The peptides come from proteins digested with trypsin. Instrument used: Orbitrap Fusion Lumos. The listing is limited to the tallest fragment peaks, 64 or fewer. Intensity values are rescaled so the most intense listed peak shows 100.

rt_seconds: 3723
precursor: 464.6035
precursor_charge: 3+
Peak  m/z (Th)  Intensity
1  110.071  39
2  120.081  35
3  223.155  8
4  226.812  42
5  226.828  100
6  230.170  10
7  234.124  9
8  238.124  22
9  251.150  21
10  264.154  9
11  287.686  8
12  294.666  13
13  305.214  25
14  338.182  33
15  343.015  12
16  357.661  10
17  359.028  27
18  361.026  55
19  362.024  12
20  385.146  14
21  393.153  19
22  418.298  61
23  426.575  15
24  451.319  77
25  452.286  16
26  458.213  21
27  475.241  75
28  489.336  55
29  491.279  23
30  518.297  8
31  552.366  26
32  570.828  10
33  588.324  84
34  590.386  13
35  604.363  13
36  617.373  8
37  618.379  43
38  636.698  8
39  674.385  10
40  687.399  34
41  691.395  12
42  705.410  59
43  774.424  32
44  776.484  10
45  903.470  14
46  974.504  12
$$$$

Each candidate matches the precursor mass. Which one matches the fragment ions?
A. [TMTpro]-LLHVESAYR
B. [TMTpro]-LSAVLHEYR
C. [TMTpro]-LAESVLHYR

Chosen: C ([TMTpro]-LAESVLHYR). Matched fragment ions of the b and y series: 3 for A, 3 for B and 13 for C.

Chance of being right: 99%
Fragment matches: 110.07 is imm(H), 223.16 is int LH-28, 238.12 is y3^2, 251.15 is int LH, 294.67 is y4^2, 305.21 is cleaved tag, 338.18 is y2, 418.30 is b1, 458.21 is y3-17, 475.24 is y3, 489.34 is b2, 588.32 is y4, 590.39 is a3, 618.38 is b3, 687.40 is y5, 705.41 is b4, 774.42 is y6, 903.47 is y7, 974.50 is y8